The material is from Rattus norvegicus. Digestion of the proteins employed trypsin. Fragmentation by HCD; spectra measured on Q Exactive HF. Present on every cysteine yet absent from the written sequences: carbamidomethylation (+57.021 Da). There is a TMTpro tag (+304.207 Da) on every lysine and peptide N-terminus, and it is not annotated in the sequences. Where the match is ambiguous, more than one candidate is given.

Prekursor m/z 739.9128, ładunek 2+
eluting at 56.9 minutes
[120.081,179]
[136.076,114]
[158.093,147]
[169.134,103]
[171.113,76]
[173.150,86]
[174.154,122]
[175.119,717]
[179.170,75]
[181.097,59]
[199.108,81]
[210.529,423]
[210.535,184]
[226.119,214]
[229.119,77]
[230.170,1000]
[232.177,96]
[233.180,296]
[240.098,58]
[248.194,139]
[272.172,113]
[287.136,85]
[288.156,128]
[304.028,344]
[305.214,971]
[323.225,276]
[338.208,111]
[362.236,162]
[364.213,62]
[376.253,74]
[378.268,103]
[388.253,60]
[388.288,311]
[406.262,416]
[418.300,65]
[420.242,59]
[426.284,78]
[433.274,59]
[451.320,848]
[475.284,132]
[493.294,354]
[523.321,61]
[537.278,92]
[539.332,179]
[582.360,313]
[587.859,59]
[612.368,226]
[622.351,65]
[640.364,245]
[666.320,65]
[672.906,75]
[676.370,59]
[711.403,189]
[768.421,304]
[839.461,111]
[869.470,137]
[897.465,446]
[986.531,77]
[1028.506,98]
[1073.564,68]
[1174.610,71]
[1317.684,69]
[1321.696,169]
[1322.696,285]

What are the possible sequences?
TSFQEMK
Match probability: 99%

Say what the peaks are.
451.320 → y1+
582.360 → y2+
711.403 → y3+
839.461 → y4+
986.531 → y5+
1073.564 → y6+
406.262 → b1+
493.294 → b2+
640.364 → b3+
768.421 → b4+
897.465 → b5+
1028.506 → b6+
475.284 → b2-H2O+
622.351 → b3-H2O+
378.268 → a1+
612.368 → a3+
869.470 → a5+
120.081 → immonium F
305.214 → cleaved tag

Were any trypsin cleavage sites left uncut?
Missed sites: 0.